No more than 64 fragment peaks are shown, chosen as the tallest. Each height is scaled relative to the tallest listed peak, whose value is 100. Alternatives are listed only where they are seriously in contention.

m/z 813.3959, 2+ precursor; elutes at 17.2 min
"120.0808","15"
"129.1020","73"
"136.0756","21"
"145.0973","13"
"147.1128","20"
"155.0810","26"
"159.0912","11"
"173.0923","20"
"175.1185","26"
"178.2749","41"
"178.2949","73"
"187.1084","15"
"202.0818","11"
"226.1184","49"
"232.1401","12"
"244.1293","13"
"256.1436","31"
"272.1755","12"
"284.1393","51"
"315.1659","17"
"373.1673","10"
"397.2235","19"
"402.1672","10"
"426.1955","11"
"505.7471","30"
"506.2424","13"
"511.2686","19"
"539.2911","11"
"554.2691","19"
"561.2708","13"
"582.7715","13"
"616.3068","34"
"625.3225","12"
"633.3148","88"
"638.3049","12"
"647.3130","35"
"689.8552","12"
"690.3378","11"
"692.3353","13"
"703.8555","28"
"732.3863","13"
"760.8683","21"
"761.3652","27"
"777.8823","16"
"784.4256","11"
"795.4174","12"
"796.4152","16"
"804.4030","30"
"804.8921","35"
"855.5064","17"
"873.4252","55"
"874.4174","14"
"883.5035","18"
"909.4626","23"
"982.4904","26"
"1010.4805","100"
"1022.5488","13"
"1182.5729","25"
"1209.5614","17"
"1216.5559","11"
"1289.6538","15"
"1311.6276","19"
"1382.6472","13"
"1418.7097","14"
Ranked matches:
  ATAAEC[+57.0215]LRHPWLNS: secure, 99%
PTMs: carbamidomethylation on C6; Formula: C70H108N22O21S; Monoisotopic mass: 1624.7780 Da; Mass error: -0.5 ppm; Share of listed intensity explained: 56%; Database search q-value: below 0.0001; Neutral mass: 1624.777 Da; Stretches of unproven order: none
Assignments: 616.3068 = y5, 909.4626 = y7, 1022.5488 = y8, 1182.5729 = y9, 1311.6276 = y10, 1382.6472 = y11, 777.8823 = y13(2+), 173.0923 = b2, 244.1293 = b3, 315.1659 = b4, 873.4252 = b8, 1010.4805 = b9, 505.7471 = b9(2+), 554.2691 = b10(2+), 647.3130 = b11(2+), 703.8555 = b12(2+), 760.8683 = b13(2+), 202.0818 = y2-H2O, 155.0810 = b2-H2O, 226.1184 = b3-H2O, 426.1955 = b5-H2O, 638.3049 = b11-H2O(2+), 145.0973 = a2, 982.4904 = a9, 804.4030 = p-H2O(2+), 804.8921 = p-NH3(2+), 256.1436 = int PW-CO, 284.1393 = int PW, 397.2235 = int PWL, 511.2686 = int PWLN, 159.0912 = W immonium, 761.3652 = b13(2+) M+1

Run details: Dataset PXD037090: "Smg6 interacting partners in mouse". The biological material was derived from Mus musculus. Adult mouse testis lysate in nondenaturing buffer; IP with anti-SMG6, anti-SMG7 or rabbit IgG on Dynabeads Protein G; washed; nanoLC (C18, 30 min gradient) Orbitrap MS with HCD data-dependent acquisition. Recorded for this sample: material: chromatoid body from testis; genotype: control (Smg6 floxed, Ngn3-Cre negative); extract: DDX4 immunoprecipitation (chromatoid body isolation). The enzyme used for digestion was trypsin. The instrument was LTQ Orbitrap Elite, and the fragmentation method was HCD.